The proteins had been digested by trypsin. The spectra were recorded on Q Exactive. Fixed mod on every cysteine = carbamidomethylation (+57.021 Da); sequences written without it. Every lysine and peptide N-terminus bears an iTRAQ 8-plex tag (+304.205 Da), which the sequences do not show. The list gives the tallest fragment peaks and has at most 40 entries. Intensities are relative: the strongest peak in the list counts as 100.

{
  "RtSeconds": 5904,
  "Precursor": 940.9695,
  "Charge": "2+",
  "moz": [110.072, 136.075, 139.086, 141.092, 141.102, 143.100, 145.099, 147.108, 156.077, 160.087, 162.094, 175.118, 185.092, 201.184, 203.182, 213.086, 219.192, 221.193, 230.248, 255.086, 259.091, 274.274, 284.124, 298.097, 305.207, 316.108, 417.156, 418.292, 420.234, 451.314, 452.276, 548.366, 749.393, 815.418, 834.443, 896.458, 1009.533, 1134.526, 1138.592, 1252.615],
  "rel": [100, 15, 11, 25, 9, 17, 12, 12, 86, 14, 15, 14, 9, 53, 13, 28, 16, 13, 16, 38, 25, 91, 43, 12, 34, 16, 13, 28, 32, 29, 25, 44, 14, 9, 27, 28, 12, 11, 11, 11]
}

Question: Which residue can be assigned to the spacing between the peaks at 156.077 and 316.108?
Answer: Subtraction gives 160.031, which matches the residue mass of cysteine (C) with carbamidomethylation (160.031).

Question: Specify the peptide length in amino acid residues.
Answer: Number of residues: 13.

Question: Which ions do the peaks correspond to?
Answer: {"y1": 156.077, "y2": 316.108, "y3": 417.156, "b1": 420.234, "b4": 749.393, "b5": 896.458, "b6": 1009.533, "b7": 1138.592, "b8": 1252.615, "y2-H2O": 298.097, "immonium H": 110.072}

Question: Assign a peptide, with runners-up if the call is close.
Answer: DLTDFLENVLTCH
Posterior probability: 0.99

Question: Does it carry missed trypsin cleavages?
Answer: Zero missed sites.

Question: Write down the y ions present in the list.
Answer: y1, y2 and y3.

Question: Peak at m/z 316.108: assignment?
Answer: That peak, m/z 316.108, is y2: the last 2 residues (CH), charge 1+.

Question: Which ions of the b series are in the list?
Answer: b1, b4, b5, b6, b7 and b8.